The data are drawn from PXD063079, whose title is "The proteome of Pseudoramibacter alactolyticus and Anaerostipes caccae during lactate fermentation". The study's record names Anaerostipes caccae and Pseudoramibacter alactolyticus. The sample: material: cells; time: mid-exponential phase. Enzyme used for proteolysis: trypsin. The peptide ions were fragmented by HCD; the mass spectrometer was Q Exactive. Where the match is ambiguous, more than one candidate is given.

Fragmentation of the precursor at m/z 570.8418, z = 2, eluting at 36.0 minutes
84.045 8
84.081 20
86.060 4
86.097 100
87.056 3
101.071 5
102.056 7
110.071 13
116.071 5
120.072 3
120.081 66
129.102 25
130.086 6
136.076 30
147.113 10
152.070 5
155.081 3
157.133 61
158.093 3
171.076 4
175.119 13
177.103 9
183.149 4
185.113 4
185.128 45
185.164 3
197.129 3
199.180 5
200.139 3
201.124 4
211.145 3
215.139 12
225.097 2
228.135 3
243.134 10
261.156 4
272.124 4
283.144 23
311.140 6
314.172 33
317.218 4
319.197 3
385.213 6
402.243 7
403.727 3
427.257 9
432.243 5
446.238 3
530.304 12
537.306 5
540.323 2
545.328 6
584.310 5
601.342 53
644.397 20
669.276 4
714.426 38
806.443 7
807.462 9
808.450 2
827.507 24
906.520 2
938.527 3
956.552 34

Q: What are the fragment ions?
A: 175.12 -> y1 +R, 402.24 -> y3 +NL, 530.30 -> y4 +Q, 601.34 -> y5 +A, 714.43 -> y6 +I, 827.51 -> y7 +L, 956.55 -> y8 +E, 185.13 -> b2 +AI, 314.17 -> b3 +E, 427.26 -> b4 +L, 158.09 -> y1-17, 584.31 -> y5-17, 157.13 -> a2, 200.14 -> internal-NL-28, 215.14 -> internal-IE-28, 228.14 -> internal-NL, 243.13 -> internal-IE, 84.05 -> Imm-E-18, 86.10 -> Imm-L/I, 87.06 -> Imm-N, 101.07 -> Imm-Q, 102.06 -> Imm-E

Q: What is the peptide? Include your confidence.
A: AIELIAQNLR (prob. 0.99)

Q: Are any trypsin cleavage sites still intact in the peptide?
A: None were missed.

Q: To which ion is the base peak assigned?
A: m/z 86.097: Imm-L/I, the immonium ion of leucine or isoleucine.

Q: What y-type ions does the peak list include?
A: y1, y3, y4, y5, y6, y7 and y8.